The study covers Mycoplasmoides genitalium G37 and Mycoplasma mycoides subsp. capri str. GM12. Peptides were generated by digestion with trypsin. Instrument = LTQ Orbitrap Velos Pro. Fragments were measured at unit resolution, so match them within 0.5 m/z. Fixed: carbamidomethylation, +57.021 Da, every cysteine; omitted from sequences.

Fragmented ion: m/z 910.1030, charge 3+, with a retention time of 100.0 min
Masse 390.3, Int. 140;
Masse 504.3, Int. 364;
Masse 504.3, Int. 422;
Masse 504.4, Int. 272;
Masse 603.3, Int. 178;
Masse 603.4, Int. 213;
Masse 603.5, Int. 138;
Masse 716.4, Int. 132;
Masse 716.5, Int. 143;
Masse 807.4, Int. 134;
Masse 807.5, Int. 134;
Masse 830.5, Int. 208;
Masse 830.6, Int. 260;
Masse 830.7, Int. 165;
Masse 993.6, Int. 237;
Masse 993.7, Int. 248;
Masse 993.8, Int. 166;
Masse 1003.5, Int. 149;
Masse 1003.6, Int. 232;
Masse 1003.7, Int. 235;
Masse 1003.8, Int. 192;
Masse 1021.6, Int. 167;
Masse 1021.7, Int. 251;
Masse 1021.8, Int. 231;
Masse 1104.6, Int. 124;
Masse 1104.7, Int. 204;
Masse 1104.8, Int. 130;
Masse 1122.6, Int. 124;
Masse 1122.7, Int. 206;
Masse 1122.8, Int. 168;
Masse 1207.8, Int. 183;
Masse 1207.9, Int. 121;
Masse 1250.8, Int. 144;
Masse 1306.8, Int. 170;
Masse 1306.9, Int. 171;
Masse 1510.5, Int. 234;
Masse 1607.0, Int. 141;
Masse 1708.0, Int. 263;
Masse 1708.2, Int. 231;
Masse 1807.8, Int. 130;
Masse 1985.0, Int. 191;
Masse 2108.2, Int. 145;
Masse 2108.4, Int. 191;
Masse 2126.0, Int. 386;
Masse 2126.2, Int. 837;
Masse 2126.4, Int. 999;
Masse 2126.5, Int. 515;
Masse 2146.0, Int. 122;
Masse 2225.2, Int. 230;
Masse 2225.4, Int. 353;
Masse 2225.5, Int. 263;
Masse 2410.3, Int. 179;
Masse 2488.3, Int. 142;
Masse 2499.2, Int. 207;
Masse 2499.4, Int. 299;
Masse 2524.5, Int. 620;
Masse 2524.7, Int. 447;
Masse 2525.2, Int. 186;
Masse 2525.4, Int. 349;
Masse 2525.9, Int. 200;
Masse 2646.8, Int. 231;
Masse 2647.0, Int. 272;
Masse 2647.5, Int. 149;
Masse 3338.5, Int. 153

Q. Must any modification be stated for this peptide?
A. No, nothing to report.

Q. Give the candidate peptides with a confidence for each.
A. VLAECYATIGEVGNEEYNLVNWGK
Est. probability: 0.99
Competing matches: none in contention

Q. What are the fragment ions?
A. y3 at 390.3; y4 at 504.3; y5 at 603.4; y6 at 716.5; b7 at 807.5; y7 at 830.6; y8 at 993.7; b9-H2O at 1003.7; b9 at 1021.7; y9 at 1122.7; b11 at 1207.8; b12 at 1306.9; b15 at 1607.0; y15 at 1708.0; b19-H2O at 2108.2; b19 at 2126.4; b20 at 2225.4; y22-NH3 at 2499.4; b22 at 2525.2

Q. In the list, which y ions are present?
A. y3, y4, y5, y6, y7, y8, y9 and y15.

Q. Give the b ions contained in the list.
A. b7, b9, b11, b12, b15, b19, b20 and b22.

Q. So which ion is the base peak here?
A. That peak, m/z 2126.4, is b19: the first 19 residues (VLAECYATIGEVGNEEYNL), charge 1+.